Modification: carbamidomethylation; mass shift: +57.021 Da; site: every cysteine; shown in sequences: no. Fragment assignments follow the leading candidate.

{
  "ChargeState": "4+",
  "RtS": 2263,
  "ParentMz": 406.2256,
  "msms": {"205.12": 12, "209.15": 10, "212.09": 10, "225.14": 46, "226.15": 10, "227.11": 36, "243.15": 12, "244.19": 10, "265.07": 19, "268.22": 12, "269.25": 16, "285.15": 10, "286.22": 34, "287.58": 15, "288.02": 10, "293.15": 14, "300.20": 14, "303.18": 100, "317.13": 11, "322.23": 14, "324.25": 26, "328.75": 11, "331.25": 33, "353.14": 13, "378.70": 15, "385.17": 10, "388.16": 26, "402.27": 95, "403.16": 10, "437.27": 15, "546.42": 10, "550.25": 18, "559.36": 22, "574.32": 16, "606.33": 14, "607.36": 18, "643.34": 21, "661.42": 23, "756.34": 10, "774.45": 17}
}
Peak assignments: 303.18 -> y2 +QR; 402.27 -> y3 +V; 606.33 -> y5 +GF; 225.14 -> b2 +SH; 324.25 -> b3 +V; 437.27 -> b4 +L; 574.32 -> b5 +H; 661.42 -> b6 +S; 331.25 -> b6++; 774.45 -> b7 +L; 285.15 -> y2-H2O; 286.22 -> y2-NH3; 643.34 -> b6-H2O; 378.70 -> b7-H2O++; 403.16 -> y3 M+1
Best hit: SHVLHSLLEGFVQR (99%)
Modified residues: none | Molecular formula: C73H116N22O20 | Precursor error: -0.2 ppm | Backbone bonds with an ion: 9 of 13 | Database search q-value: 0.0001 | Species: Homo sapiens | Order not shown by the fragments: S1-H2, L8-E9, G10-F11, Q13-R14

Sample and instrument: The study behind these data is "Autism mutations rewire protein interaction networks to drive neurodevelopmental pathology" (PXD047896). Species: Homo sapiens. Conditions of this sample: method: Orbitrap Fusion Lumos, label-free. The peptides come from proteins digested with trypsin. For these spectra the fragmentation method was HCD. The fragment scans are low resolution (about ±0.5 m/z).